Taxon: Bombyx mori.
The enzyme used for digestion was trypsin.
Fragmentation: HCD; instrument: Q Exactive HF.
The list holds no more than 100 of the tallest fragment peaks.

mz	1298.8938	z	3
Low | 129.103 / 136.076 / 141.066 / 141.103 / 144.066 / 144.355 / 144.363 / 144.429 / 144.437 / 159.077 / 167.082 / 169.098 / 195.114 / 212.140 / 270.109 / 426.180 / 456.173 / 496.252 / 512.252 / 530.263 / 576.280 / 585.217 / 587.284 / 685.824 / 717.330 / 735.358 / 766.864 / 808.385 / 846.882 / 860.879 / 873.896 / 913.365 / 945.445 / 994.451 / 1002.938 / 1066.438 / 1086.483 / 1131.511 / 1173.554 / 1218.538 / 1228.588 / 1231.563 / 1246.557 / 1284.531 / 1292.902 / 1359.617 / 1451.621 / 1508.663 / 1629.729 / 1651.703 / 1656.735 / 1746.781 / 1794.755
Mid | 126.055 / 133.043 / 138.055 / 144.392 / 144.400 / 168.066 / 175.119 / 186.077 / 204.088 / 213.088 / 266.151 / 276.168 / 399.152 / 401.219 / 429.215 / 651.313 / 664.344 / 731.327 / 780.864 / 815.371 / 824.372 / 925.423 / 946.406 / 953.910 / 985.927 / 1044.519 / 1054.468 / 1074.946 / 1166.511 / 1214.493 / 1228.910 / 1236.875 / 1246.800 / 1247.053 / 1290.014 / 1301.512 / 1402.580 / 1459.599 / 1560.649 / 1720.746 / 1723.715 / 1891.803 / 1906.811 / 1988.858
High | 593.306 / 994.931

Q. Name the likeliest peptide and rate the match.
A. ADPN[Deamidated]GEGPAALHVEQC[Carbamidomethyl]VC[Carbamidomethyl]PPAYTGTSC[Carbamidomethyl]ETC[Carbamidomethyl]APGYTR (confidence 0.95)

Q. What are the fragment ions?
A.
mz,ion
994.931,y18++
593.306,y5+
1560.649,y14+
1459.599,y13+
266.151,internal PPA
664.344,y6+
925.423,y8+
824.372,y7+
175.119,y1+
1723.715,y15+
1906.811,b18+
1236.875,y34+++
1247.053,b24++
429.215,internal PPAY
1988.858,y18+
399.152,b4+
953.910,b18++
985.927,y18-H2O++
1214.493,y10+
1074.946,y19++
1891.803,y17+
276.168,y2+
213.088,internal DP
1054.468,y9+
133.043,imm C(cam)
1402.580,y12+
946.406,y17++
1746.781,b17+
1086.483,b21++
530.263,internal PPAYT
585.217,b6+
195.114,internal PP
873.896,b17++
426.180,internal C[Carbamidomethyl]PPA
169.098,internal PA
994.451,b11+
136.076,imm Y
270.109,internal PN[Deamidated]G
1218.538,b23++
587.284,internal PPAYTG
456.173,b5+
141.103,internal PA-CO
496.252,y4+
1131.511,b12+
576.280,y5-NH3+
1359.617,b14+
159.077,a2+
1066.438,y19-NH3++
1794.755,y16+